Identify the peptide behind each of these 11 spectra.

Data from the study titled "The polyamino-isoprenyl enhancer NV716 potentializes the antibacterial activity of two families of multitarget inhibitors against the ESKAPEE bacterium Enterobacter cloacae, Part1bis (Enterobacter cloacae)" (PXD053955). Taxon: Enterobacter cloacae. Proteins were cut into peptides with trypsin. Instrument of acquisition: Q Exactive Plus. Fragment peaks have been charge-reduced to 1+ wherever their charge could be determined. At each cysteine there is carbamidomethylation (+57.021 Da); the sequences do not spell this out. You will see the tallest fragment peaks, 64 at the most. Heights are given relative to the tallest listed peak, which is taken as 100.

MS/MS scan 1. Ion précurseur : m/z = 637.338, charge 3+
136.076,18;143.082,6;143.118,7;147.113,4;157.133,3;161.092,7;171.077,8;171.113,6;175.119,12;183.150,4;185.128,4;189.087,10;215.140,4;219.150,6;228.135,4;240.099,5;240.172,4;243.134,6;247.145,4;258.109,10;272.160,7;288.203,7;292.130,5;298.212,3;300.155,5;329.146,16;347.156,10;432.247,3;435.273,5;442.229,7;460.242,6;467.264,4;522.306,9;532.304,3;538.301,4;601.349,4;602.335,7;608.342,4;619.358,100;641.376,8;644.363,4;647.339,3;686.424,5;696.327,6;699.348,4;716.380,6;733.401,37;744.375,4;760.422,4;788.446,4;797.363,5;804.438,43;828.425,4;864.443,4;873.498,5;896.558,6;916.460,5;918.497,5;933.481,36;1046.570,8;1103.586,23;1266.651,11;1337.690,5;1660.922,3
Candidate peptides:
- STSAILAYGLEANPSFIR | secure, 99%
Explained intensity: 80%
Bonds covered: 15 of 17
Matched peaks:
136.076,18 immonium Y;143.082,6 unknown;143.118,7 GL-CO internal;147.113,4 unknown;157.133,3 AI-CO internal;161.092,7 a2;171.077,8 b2-H2O;171.113,6 GL internal;175.119,12 y1;183.150,4 unknown;185.128,4 AI internal;189.087,10 b2;215.140,4 LE-CO internal;219.150,6 unknown;228.135,4 unknown;240.099,5 unknown;240.172,4 unknown;243.134,6 LE internal;247.145,4 unknown;258.109,10 b3-H2O;272.160,7 SAI internal;288.203,7 y2;292.130,5 AYG internal;298.212,3 AIL internal;300.155,5 GLE internal;329.146,16 b4-H2O;347.156,10 b4;432.247,3 a5;435.273,5 y3;442.229,7 b5-H2O;460.242,6 b5;467.264,4 unknown;522.306,9 y4;532.304,3 unknown;538.301,4 unknown;601.349,4 y5-H2O;602.335,7 y5-NH3;608.342,4 unknown;619.358,100 y5;641.376,8 unknown;644.363,4 b7;647.339,3 unknown;686.424,5 unknown;696.327,6 unknown;699.348,4 unknown;716.380,6 y6-NH3;733.401,37 y6;744.375,4 unknown;760.422,4 unknown;788.446,4 unknown;797.363,5 unknown;804.438,43 y7;828.425,4 unknown;864.443,4 b9;873.498,5 unknown;896.558,6 unknown;916.460,5 y8-NH3;918.497,5 unknown;933.481,36 y8;1046.570,8 y9;1103.586,23 y10;1266.651,11 y11;1337.690,5 y12;1660.922,3 unknown

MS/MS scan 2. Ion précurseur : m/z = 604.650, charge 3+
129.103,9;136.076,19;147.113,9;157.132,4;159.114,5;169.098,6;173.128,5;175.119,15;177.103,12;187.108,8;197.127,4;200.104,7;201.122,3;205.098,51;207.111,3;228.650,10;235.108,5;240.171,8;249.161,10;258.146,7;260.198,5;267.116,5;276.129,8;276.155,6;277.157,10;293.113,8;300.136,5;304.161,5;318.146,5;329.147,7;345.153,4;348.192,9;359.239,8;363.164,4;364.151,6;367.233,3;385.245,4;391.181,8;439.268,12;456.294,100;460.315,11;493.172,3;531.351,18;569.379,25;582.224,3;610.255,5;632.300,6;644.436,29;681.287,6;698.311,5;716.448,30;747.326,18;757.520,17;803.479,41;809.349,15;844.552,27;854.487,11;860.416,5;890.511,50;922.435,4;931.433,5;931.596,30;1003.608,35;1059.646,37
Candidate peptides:
- VSMYEAQLSSFLPAIR | secure, 99%
Explained intensity: 49%
Bonds covered: 12 of 15
Matched peaks:
129.103,9 unknown;136.076,19 immonium Y;147.113,9 unknown;157.132,4 unknown;159.114,5 a2;169.098,6 b2-H2O;173.128,5 LS-CO internal;175.119,15 y1;177.103,12 unknown;187.108,8 b2;197.127,4 unknown;200.104,7 AQ internal;201.122,3 LS internal;205.098,51 unknown;207.111,3 SF-CO internal;228.650,10 y4²⁺;235.108,5 SF internal;240.171,8 unknown;249.161,10 unknown;258.146,7 unknown;260.198,5 unknown;267.116,5 unknown;276.129,8 unknown;276.155,6 unknown;277.157,10 unknown;293.113,8 YE internal;300.136,5 b3-H2O;304.161,5 unknown;318.146,5 b3;329.147,7 EAQ internal;345.153,4 unknown;348.192,9 SFL internal;359.239,8 y3;363.164,4 unknown;364.151,6 YEA internal;367.233,3 unknown;385.245,4 unknown;391.181,8 unknown;439.268,12 y4-NH3;456.294,100 y4;460.315,11 unknown;493.172,3 unknown;531.351,18 unknown;569.379,25 y5;582.224,3 unknown;610.255,5 b5;632.300,6 unknown;644.436,29 unknown;681.287,6 b6;698.311,5 unknown;716.448,30 y6;747.326,18 unknown;757.520,17 unknown;803.479,41 y7;809.349,15 b7;844.552,27 unknown;854.487,11 unknown;860.416,5 unknown;890.511,50 y8;922.435,4 b8;931.433,5 unknown;931.596,30 unknown;1003.608,35 unknown;1059.646,37 unknown

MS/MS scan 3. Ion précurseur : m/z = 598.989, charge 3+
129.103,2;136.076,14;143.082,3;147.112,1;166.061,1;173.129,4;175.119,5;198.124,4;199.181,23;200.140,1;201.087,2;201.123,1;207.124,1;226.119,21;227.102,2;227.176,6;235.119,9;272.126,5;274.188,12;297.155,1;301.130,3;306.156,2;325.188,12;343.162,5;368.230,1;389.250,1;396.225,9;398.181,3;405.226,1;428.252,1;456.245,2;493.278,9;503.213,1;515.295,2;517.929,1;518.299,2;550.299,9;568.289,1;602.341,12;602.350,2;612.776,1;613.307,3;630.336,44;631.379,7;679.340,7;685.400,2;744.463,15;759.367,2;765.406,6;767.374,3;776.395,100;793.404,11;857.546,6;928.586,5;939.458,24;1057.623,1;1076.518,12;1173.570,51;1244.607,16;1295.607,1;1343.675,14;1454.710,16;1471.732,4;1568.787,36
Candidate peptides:
- LLPQVAPHYPEFEVR | secure, 99%
Explained intensity: 80%
Bonds covered: 12 of 14
Source protein: L-seryl-tRNA(Sec) selenium transferase (selA, A0A7H8UCV8)
Matched peaks:
129.103,2 unknown;136.076,14 immonium Y;143.082,3 unknown;147.112,1 unknown;166.061,1 unknown;173.129,4 unknown;175.119,5 y1;198.124,4 PQ-CO internal;199.181,23 a2;200.140,1 unknown;201.087,2 unknown;201.123,1 unknown;207.124,1 PH-CO internal;226.119,21 PQ internal;227.102,2 PE internal;227.176,6 b2;235.119,9 PH internal;272.126,5 unknown;274.188,12 y2;297.155,1 unknown;301.130,3 HY internal;306.156,2 APH internal;325.188,12 PQV internal;343.162,5 unknown;368.230,1 unknown;389.250,1 unknown;396.225,9 PQVA internal;398.181,3 PHY internal;405.226,1 VAPH internal;428.252,1 unknown;456.245,2 unknown;493.278,9 PQVAP internal;503.213,1 PEFE internal;515.295,2 unknown;517.929,1 unknown;518.299,2 unknown;550.299,9 y4;568.289,1 unknown;602.341,12 unknown;602.350,2 unknown;612.776,1 unknown;613.307,3 unknown;630.336,44 PQVAPH internal;631.379,7 unknown;679.340,7 y5;685.400,2 unknown;744.463,15 unknown;759.367,2 y6-NH3;765.406,6 unknown;767.374,3 unknown;776.395,100 y6;793.404,11 unknown;857.546,6 unknown;928.586,5 unknown;939.458,24 y7;1057.623,1 unknown;1076.518,12 y8;1173.570,51 y9;1244.607,16 y10;1295.607,1 unknown;1343.675,14 y11;1454.710,16 y12-NH3;1471.732,4 y12;1568.787,36 y13

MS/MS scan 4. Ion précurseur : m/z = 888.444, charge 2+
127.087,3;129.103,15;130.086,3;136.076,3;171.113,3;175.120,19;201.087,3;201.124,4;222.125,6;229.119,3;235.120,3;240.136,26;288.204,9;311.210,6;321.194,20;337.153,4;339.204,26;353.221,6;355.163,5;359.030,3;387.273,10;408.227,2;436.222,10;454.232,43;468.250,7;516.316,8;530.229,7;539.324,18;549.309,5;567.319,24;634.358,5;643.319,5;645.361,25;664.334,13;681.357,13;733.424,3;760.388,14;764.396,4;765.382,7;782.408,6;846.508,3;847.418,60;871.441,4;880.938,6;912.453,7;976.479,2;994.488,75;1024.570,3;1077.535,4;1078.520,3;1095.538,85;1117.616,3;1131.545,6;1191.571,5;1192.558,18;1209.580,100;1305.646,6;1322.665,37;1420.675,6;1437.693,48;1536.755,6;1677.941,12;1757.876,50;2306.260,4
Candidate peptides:
- [-17.0265]-QKVDLNTFSDEEVLR | secure, 99%
Explained intensity: 83%
Bonds covered: 13 of 14
Matched peaks:
127.087,3 unknown;129.103,15 unknown;130.086,3 unknown;136.076,3 unknown;171.113,3 unknown;175.120,19 y1;201.087,3 unknown;201.124,4 DL-CO internal;222.125,6 b2-H2O;229.119,3 DL internal;235.120,3 unknown;240.136,26 b2;288.204,9 y2;311.210,6 a3;321.194,20 b3-H2O;337.153,4 unknown;339.204,26 b3;353.221,6 unknown;355.163,5 unknown;359.030,3 unknown;387.273,10 y3;408.227,2 unknown;436.222,10 b4-H2O;454.232,43 b4;468.250,7 unknown;516.316,8 y4;530.229,7 unknown;539.324,18 a5;549.309,5 b5-H2O;567.319,24 b5;634.358,5 unknown;643.319,5 unknown;645.361,25 y5;664.334,13 b6-NH3;681.357,13 b6;733.424,3 unknown;760.388,14 y6;764.396,4 b7-H2O;765.382,7 b7-NH3;782.408,6 b7;846.508,3 unknown;847.418,60 y7;871.441,4 unknown;880.938,6 unknown;912.453,7 b8-NH3;976.479,2 y8-H2O;994.488,75 y8;1024.570,3 unknown;1077.535,4 y9-H2O;1078.520,3 y9-NH3;1095.538,85 y9;1117.616,3 unknown;1131.545,6 b10;1191.571,5 y10-H2O;1192.558,18 y10-NH3;1209.580,100 y10;1305.646,6 y11-NH3;1322.665,37 y11;1420.675,6 y12-NH3;1437.693,48 y12;1536.755,6 y13;1677.941,12 unknown;1757.876,50 unknown;2306.260,4 unknown

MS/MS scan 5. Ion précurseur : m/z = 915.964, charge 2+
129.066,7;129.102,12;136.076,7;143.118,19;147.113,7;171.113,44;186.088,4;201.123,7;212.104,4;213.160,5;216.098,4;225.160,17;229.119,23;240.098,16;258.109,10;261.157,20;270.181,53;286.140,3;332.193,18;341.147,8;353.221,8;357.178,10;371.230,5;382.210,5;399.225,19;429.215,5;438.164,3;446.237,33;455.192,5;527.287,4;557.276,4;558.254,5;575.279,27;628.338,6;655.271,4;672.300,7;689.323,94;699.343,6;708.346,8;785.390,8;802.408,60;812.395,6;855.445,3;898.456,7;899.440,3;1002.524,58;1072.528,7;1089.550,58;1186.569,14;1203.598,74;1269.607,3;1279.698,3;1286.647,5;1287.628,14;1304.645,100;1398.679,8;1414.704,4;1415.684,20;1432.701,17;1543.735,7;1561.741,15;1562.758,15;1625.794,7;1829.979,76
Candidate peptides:
- GLVEQTNSSLLNENANK | secure, 99%
Explained intensity: 81%
Bonds covered: 14 of 16
Matched peaks:
129.066,7 unknown;129.102,12 y1-H2O;136.076,7 unknown;143.118,19 a2;147.113,7 y1;171.113,44 b2;186.088,4 NA internal;201.123,7 SL internal;212.104,4 unknown;213.160,5 LV internal;216.098,4 TN internal;225.160,17 unknown;229.119,23 VE internal;240.098,16 EQ-H2O internal;258.109,10 EQ internal;261.157,20 y2;270.181,53 b3;286.140,3 unknown;332.193,18 y3;341.147,8 unknown;353.221,8 unknown;357.178,10 VEQ internal;371.230,5 a4;382.210,5 unknown;399.225,19 b4;429.215,5 y4-NH3;438.164,3 unknown;446.237,33 y4;455.192,5 unknown;527.287,4 b5;557.276,4 unknown;558.254,5 y5-NH3;575.279,27 y5;628.338,6 unknown;655.271,4 unknown;672.300,7 y6-NH3;689.323,94 y6;699.343,6 unknown;708.346,8 y13-NH3²⁺;785.390,8 unknown;802.408,60 y7;812.395,6 unknown;855.445,3 unknown;898.456,7 unknown;899.440,3 unknown;1002.524,58 y9;1072.528,7 y10-NH3;1089.550,58 y10;1186.569,14 y11-NH3;1203.598,74 y11;1269.607,3 unknown;1279.698,3 unknown;1286.647,5 y12-H2O;1287.628,14 y12-NH3;1304.645,100 y12;1398.679,8 unknown;1414.704,4 y13-H2O;1415.684,20 y13-NH3;1432.701,17 y13;1543.735,7 y14-H2O;1561.741,15 y14;1562.758,15 y14 iso1;1625.794,7 unknown;1829.979,76 unknown

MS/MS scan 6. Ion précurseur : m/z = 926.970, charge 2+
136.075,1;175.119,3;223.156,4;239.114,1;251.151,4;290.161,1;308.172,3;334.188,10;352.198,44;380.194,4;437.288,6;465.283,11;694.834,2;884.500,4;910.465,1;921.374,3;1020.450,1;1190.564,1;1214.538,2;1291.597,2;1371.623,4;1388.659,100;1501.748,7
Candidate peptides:
- ITHIPTGLVTQCQNDR | probable, 90%
Explained intensity: 92%
Bonds covered: 7 of 15
Source protein: Peptide chain release factor 2 (prfB, A0A4Q2EBW3)
Matched peaks:
136.075,1 unknown;175.119,3 y1;223.156,4 HI-CO internal;239.114,1 TH internal;251.151,4 HI internal;290.161,1 unknown;308.172,3 unknown;334.188,10 b3-H2O;352.198,44 b3;380.194,4 unknown;437.288,6 a4;465.283,11 b4;694.834,2 y12²⁺;884.500,4 unknown;910.465,1 unknown;921.374,3 y7;1020.450,1 y8;1190.564,1 y10;1214.538,2 unknown;1291.597,2 y11;1371.623,4 y12-NH3;1388.659,100 y12;1501.748,7 y13

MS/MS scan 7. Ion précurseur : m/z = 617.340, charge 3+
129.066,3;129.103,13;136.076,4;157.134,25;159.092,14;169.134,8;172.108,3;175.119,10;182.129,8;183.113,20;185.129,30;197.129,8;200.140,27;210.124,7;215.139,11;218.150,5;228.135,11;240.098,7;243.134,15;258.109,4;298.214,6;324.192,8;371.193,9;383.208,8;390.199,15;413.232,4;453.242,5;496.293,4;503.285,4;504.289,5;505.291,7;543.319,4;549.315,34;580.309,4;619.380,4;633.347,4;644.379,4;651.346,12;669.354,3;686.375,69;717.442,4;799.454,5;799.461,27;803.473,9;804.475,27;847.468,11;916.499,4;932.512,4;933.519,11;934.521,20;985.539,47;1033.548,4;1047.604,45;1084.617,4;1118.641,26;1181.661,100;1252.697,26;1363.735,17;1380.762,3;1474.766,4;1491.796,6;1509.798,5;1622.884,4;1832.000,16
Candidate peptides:
- QVLEQAPVWLHGFVAR | secure, 99%
Explained intensity: 57%
Bonds covered: 11 of 15
Source protein: 4-diphosphocytidyl-2-C-methyl-D-erythritol kinase (ispE, A0A427KGD7)
Matched peaks:
129.066,3 unknown;129.103,13 unknown;136.076,4 unknown;157.134,25 unknown;159.092,14 immonium W;169.134,8 PV-CO internal;172.108,3 unknown;175.119,10 y1;182.129,8 unknown;183.113,20 unknown;185.129,30 unknown;197.129,8 PV internal;200.140,27 a2;210.124,7 b2-H2O;215.139,11 LE-CO internal;218.150,5 unknown;228.135,11 b2;240.098,7 EQ-H2O internal;243.134,15 LE internal;258.109,4 EQ internal;298.214,6 unknown;324.192,8 b3-NH3;371.193,9 LEQ internal;383.208,8 PVW internal;390.199,15 unknown;413.232,4 unknown;453.242,5 unknown;496.293,4 PVWL internal;503.285,4 unknown;504.289,5 unknown;505.291,7 unknown;543.319,4 unknown;549.315,34 y5;580.309,4 b5-H2O;619.380,4 unknown;633.347,4 PVWLH internal;644.379,4 unknown;651.346,12 unknown;669.354,3 b6;686.375,69 y6;717.442,4 unknown;799.454,5 y7;799.461,27 unknown;803.473,9 unknown;804.475,27 unknown;847.468,11 b8-H2O;916.499,4 unknown;932.512,4 unknown;933.519,11 unknown;934.521,20 unknown;985.539,47 y8;1033.548,4 b9-H2O;1047.604,45 unknown;1084.617,4 y9;1118.641,26 unknown;1181.661,100 y10;1252.697,26 y11;1363.735,17 y12-NH3;1380.762,3 y12;1474.766,4 unknown;1491.796,6 y13-H2O;1509.798,5 y13;1622.884,4 y14;1832.000,16 unknown

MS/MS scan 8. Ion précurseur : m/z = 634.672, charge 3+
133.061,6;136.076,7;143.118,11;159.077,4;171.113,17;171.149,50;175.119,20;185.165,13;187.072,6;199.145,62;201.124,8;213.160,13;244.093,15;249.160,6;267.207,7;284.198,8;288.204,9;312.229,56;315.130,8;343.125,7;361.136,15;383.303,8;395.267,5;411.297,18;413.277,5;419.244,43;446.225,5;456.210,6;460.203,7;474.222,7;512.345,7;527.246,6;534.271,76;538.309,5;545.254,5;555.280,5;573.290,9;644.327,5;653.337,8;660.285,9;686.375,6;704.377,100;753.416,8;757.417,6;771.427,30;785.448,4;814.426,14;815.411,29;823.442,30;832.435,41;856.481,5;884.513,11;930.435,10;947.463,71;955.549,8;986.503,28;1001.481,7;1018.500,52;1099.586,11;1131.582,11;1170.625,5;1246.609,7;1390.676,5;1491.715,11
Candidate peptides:
- VVLVTGSDLADQAVDMLR | secure, 99%
Explained intensity: 80%
Bonds covered: 14 of 17
Source protein: Hydroxyacid dehydrogenase (HWQ14_06310, A0A7H8UBS4)
Matched peaks:
133.061,6 unknown;136.076,7 unknown;143.118,11 AV-CO internal;159.077,4 TG internal;171.113,17 AV internal;171.149,50 a2;175.119,20 y1;185.165,13 VL-CO internal;187.072,6 AD internal;199.145,62 b2;201.124,8 VT internal;213.160,13 VL internal;244.093,15 DQ internal;249.160,6 unknown;267.207,7 unknown;284.198,8 unknown;288.204,9 y2;312.229,56 b3;315.130,8 ADQ internal;343.125,7 unknown;361.136,15 TGSD internal;383.303,8 a4;395.267,5 unknown;411.297,18 b4;413.277,5 VLVT internal;419.244,43 y3;446.225,5 unknown;456.210,6 unknown;460.203,7 unknown;474.222,7 unknown;512.345,7 b5;527.246,6 unknown;534.271,76 y4;538.309,5 unknown;545.254,5 unknown;555.280,5 unknown;573.290,9 unknown;644.327,5 unknown;653.337,8 unknown;660.285,9 unknown;686.375,6 unknown;704.377,100 y6;753.416,8 b8-H2O;757.417,6 unknown;771.427,30 b8;785.448,4 unknown;814.426,14 y7-H2O;815.411,29 y7-NH3;823.442,30 unknown;832.435,41 y7;856.481,5 unknown;884.513,11 b9;930.435,10 y8-NH3;947.463,71 y8;955.549,8 b10;986.503,28 unknown;1001.481,7 y9-NH3;1018.500,52 y9;1099.586,11 unknown;1131.582,11 y10;1170.625,5 unknown;1246.609,7 y11;1390.676,5 y13;1491.715,11 y14

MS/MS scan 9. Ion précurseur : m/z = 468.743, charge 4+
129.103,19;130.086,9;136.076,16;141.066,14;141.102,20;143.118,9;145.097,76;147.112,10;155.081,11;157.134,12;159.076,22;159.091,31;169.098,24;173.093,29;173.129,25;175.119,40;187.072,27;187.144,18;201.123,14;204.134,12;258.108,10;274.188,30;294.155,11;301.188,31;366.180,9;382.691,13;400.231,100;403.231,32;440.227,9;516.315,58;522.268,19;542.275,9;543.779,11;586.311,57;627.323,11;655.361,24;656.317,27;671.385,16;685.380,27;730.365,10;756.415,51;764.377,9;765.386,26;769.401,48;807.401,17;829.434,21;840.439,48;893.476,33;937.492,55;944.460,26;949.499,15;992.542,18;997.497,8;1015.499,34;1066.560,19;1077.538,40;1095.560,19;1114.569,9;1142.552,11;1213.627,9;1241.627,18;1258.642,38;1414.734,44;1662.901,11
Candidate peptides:
- TADAVGVHEVHAVWPGAR | secure, 99%
Explained intensity: 39%
Bonds covered: 10 of 17
Source protein: tRNA (guanosine(18)-2'-O)-methyltransferase (trmH, A0A7H8UAV3)
Matched peaks:
129.103,19 unknown;130.086,9 unknown;136.076,16 unknown;141.066,14 unknown;141.102,20 unknown;143.118,9 unknown;145.097,76 a2;147.112,10 unknown;155.081,11 b2-H2O;157.134,12 unknown;159.076,22 unknown;159.091,31 immonium W;169.098,24 unknown;173.093,29 b2;173.129,25 unknown;175.119,40 y1;187.072,27 unknown;187.144,18 unknown;201.123,14 unknown;204.134,12 unknown;258.108,10 ADA internal;274.188,30 unknown;294.155,11 GVH internal;301.188,31 unknown;366.180,9 VHE internal;382.691,13 unknown;400.231,100 y4;403.231,32 unknown;440.227,9 VWPG internal;516.315,58 unknown;522.268,19 unknown;542.275,9 unknown;543.779,11 unknown;586.311,57 y5;627.323,11 unknown;655.361,24 unknown;656.317,27 unknown;671.385,16 unknown;685.380,27 y6;730.365,10 unknown;756.415,51 y7;764.377,9 unknown;765.386,26 unknown;769.401,48 unknown;807.401,17 unknown;829.434,21 unknown;840.439,48 unknown;893.476,33 y8;937.492,55 unknown;944.460,26 unknown;949.499,15 unknown;992.542,18 y9;997.497,8 unknown;1015.499,34 unknown;1066.560,19 unknown;1077.538,40 unknown;1095.560,19 unknown;1114.569,9 unknown;1142.552,11 unknown;1213.627,9 unknown;1241.627,18 y11-NH3;1258.642,38 y11;1414.734,44 y13;1662.901,11 unknown

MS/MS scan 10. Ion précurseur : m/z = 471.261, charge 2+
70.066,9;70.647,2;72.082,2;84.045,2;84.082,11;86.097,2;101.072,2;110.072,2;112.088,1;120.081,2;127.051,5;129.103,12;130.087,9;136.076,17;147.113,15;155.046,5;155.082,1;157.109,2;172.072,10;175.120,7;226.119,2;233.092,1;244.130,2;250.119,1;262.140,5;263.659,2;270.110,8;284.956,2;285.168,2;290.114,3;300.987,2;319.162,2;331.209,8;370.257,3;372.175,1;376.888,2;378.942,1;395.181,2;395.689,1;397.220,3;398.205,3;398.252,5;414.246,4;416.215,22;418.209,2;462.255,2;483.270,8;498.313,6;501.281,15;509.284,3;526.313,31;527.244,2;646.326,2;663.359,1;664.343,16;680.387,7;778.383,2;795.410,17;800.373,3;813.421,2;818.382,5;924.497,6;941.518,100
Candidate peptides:
- RQIQPGDK | secure, 99%
Explained intensity: 66%
Bonds covered: 6 of 7
Matched peaks:
70.066,9 immonium P;70.647,2 unknown;72.082,2 unknown;84.045,2 immonium Q-NH3;84.082,11 immonium K-NH3;86.097,2 immonium L/I;101.072,2 immonium Q;110.072,2 unknown;112.088,1 immonium R-NH3;120.081,2 unknown;127.051,5 unknown;129.103,12 y1-H2O;130.087,9 y1-NH3;136.076,17 unknown;147.113,15 y1;155.046,5 unknown;155.082,1 unknown;157.109,2 unknown;172.072,10 unknown;175.120,7 unknown;226.119,2 unknown;233.092,1 unknown;244.130,2 y2-H2O;250.119,1 unknown;262.140,5 y2;263.659,2 b4²⁺;270.110,8 PGD internal;284.956,2 unknown;285.168,2 b2;290.114,3 unknown;300.987,2 unknown;319.162,2 y3;331.209,8 unknown;370.257,3 a3;372.175,1 unknown;376.888,2 unknown;378.942,1 unknown;395.181,2 unknown;395.689,1 unknown;397.220,3 unknown;398.205,3 b7²⁺;398.252,5 b3;414.246,4 unknown;416.215,22 y4;418.209,2 unknown;462.255,2 precursor-H2O²⁺;483.270,8 unknown;498.313,6 a4;501.281,15 unknown;509.284,3 b4-NH3;526.313,31 b4;527.244,2 y5-NH3;646.326,2 unknown;663.359,1 b6-NH3;664.343,16 unknown;680.387,7 b6;778.383,2 b7-NH3;795.410,17 b7;800.373,3 unknown;813.421,2 unknown;818.382,5 unknown;924.497,6 unknown;941.518,100 precursor

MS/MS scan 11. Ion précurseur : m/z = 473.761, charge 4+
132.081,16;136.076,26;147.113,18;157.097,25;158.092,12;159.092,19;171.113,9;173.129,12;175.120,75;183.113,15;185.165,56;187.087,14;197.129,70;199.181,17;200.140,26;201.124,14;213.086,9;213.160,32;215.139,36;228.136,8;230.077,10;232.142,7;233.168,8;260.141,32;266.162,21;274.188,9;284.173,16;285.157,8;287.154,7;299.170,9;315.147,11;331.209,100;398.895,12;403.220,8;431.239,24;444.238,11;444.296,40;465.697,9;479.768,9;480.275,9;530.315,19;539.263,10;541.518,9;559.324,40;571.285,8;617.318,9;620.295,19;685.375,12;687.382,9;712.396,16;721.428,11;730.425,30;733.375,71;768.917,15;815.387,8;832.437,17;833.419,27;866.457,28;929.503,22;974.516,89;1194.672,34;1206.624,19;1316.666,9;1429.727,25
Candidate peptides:
- ELLNDLHKELQDIGVR | secure, 99%
Explained intensity: 28%
Bonds covered: 9 of 15
Source protein: Chromosome partition protein MukB (mukB, A0A144LQM0)
Matched peaks:
132.081,16 unknown;136.076,26 unknown;147.113,18 unknown;157.097,25 unknown;158.092,12 y1-NH3;159.092,19 unknown;171.113,9 unknown;173.129,12 unknown;175.120,75 y1;183.113,15 unknown;185.165,56 unknown;187.087,14 unknown;197.129,70 unknown;199.181,17 unknown;200.140,26 unknown;201.124,14 unknown;213.086,9 unknown;213.160,32 unknown;215.139,36 a2;228.136,8 unknown;230.077,10 unknown;232.142,7 unknown;233.168,8 unknown;260.141,32 unknown;266.162,21 unknown;274.188,9 y2;284.173,16 unknown;285.157,8 unknown;287.154,7 unknown;299.170,9 unknown;315.147,11 unknown;331.209,100 y3;398.895,12 y10³⁺;403.220,8 unknown;431.239,24 unknown;444.238,11 unknown;444.296,40 y4;465.697,9 unknown;479.768,9 unknown;480.275,9 unknown;530.315,19 unknown;539.263,10 unknown;541.518,9 unknown;559.324,40 y5;571.285,8 unknown;617.318,9 unknown;620.295,19 unknown;685.375,12 unknown;687.382,9 y6;712.396,16 unknown;721.428,11 unknown;730.425,30 unknown;733.375,71 unknown;768.917,15 y13²⁺;815.387,8 unknown;832.437,17 unknown;833.419,27 unknown;866.457,28 unknown;929.503,22 y8;974.516,89 unknown;1194.672,34 y10;1206.624,19 unknown;1316.666,9 unknown;1429.727,25 unknown